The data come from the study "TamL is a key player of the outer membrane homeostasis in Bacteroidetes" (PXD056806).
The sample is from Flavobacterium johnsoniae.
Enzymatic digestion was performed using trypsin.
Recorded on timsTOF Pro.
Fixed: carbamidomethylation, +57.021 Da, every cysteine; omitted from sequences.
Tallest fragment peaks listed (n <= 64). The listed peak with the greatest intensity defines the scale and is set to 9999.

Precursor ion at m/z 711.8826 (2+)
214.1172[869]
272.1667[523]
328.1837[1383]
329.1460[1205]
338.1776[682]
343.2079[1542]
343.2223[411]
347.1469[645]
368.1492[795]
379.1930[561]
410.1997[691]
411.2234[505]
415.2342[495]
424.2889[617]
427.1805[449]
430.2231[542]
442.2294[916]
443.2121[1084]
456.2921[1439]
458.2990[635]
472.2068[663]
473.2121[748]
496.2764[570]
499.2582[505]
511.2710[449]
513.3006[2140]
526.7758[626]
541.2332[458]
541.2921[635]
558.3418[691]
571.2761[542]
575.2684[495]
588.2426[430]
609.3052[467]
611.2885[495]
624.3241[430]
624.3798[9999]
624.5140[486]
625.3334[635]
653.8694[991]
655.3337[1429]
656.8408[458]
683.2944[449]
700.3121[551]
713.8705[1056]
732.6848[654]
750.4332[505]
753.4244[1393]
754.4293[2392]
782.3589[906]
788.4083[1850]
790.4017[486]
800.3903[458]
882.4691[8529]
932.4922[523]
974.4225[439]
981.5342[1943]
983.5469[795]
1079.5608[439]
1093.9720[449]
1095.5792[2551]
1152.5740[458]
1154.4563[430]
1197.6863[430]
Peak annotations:
214.1172	int(VN)
272.1667	y2
328.1837	b3
329.1460	int(DVN)
343.2079	y3
411.2234	int(EPAL)
427.1805	int(EEPA)
442.2294	b4
456.2921	y4
513.3006	a5
541.2921	b5
624.3798	y6
655.3337	y12 2+
753.4244	y7
782.3589	b7-NH3
882.4691	y8
981.5342	y9
1095.5792	y10
Call: IDVNVEEPALAPR
Assignment confidence: firm
Mass error: -0.6 ppm; Explained intensity: 56%; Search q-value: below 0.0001; Protein: Phenylalanine--tRNA ligase beta subunit (pheT, A5FFM8); Residues the ladder does not order: D2-V3, P8-A9, P12-R13